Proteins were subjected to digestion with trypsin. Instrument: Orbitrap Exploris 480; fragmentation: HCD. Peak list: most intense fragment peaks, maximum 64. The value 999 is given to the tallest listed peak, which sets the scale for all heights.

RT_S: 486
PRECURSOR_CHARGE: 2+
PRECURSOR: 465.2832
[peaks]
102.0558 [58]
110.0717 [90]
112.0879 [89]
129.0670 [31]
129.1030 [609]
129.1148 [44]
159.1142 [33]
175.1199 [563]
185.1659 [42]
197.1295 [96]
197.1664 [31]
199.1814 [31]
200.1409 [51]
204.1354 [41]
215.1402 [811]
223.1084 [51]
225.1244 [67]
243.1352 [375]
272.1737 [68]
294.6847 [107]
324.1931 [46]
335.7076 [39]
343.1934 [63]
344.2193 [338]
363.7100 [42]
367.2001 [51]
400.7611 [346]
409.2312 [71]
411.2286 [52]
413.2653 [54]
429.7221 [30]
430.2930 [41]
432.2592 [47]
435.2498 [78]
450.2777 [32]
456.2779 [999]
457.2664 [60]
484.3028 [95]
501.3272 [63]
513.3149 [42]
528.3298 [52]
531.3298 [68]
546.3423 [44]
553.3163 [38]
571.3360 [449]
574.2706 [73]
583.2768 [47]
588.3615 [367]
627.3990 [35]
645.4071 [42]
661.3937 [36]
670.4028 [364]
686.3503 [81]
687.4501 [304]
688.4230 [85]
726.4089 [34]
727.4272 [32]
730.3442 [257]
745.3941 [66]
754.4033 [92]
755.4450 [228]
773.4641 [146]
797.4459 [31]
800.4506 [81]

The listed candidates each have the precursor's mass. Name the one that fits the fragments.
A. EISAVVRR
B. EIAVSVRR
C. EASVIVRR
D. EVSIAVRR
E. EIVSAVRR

Option E.

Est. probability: 99%
Peak assignments: 102.0558 (a1), 112.0879 (imm(R-17)), 129.1148 (imm(R)), 175.1199 (y1), 215.1402 (a2), 225.1244 (b2-18), 243.1352 (b2), 294.6847 (y5^2+), 324.1931 (b3-18), 335.7076 (y6-17^2+), 344.2193 (y6^2+), 400.7611 (y7^2+), 411.2286 (b4-18), 413.2653 (y3-17), 430.2930 (y3), 456.2779 (precursor-18^2+), 484.3028 (y4-17), 501.3272 (y4), 571.3360 (y5-17), 588.3615 (y5), 670.4028 (y6-17), 755.4450 (b7)